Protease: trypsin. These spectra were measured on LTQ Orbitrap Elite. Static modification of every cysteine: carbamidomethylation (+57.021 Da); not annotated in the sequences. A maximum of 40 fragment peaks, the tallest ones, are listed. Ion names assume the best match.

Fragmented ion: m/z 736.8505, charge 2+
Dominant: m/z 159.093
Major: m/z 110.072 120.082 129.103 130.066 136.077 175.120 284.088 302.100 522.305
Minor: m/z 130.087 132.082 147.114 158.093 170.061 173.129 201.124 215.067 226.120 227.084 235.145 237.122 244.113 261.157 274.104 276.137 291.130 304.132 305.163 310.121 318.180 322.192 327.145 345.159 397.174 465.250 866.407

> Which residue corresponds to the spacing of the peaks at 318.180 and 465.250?
The spacing comes out at 147.070. That corresponds to phenylalanine (F), residue mass 147.068.

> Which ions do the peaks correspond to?
| m/z | ion |
|---|---|
| 147.114 | y(1) |
| 261.157 | y(2) |
| 318.180 | y(3) |
| 465.250 | y(4) |
| 866.407 | y(8) |
| 244.113 | b(2) |
| 345.159 | b(3) |
| 129.103 | y(1)-H2O |
| 130.087 | y(1)-NH3 |
| 327.145 | b(3)-H2O |
| 274.104 | internal GTD |
| 276.137 | internal QF |
| 120.082 | imm(F) |
| 136.077 | imm(Y) |
| 159.093 | imm(W) |

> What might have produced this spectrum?
WGTYVGTDQFGNK
P(correct): 0.99

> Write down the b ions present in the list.
b2 and b3.